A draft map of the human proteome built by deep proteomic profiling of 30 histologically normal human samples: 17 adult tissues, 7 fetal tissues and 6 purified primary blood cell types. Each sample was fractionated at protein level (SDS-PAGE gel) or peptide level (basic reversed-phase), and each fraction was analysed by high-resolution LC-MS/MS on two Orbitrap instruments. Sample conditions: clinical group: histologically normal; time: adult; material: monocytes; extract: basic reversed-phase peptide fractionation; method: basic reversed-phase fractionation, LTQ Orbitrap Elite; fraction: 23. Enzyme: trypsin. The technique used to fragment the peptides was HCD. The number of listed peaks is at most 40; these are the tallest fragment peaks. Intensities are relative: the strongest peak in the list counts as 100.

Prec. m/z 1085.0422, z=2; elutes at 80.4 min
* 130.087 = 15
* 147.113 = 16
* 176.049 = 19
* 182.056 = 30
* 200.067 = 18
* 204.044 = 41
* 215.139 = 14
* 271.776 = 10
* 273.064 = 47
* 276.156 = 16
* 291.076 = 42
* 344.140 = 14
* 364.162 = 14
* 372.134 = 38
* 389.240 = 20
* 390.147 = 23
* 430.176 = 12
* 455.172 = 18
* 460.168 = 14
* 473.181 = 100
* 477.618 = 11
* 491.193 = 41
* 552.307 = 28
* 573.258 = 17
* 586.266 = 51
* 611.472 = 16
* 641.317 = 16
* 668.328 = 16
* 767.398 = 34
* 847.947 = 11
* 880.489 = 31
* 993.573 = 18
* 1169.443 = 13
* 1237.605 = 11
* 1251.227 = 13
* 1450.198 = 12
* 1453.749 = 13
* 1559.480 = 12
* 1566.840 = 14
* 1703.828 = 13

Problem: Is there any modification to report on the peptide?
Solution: Yes, modified as follows: carbamylation on the N-terminus and carbamidomethylation on C1.

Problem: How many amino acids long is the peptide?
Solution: It has 18 residues.

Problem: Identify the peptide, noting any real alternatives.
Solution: (+43.01)-C(+57.02)SVTLLNETDILSQYLEK
Assignment confidence: almost certain, 99%

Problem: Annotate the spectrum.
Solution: 130.09 [y1-NH3+], 147.11 [y1+], 176.05 [a1+], 204.04 [b1+], 215.14 [int TL], 273.06 [b2-H2O+], 276.16 [y2+], 291.08 [b2+], 372.13 [b3-H2O+], 389.24 [y3+], 390.15 [b3+], 460.17 [int NETD], 473.18 [b4-H2O+], 491.19 [b4+], 552.31 [y4+], 586.27 [b5-H2O+], 767.40 [y6+], 880.49 [y7+], 993.57 [y8+]

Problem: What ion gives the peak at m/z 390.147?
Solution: What appears at m/z 390.147 is b3+, namely the first 3 residues (CSV), charge 1+.

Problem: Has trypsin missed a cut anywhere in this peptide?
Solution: Zero missed sites.

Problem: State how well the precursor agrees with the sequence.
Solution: Theoretical m/z 1085.0408; mass error +1.3 ppm.

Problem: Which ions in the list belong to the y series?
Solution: y1, y2, y3, y4, y6, y7 and y8.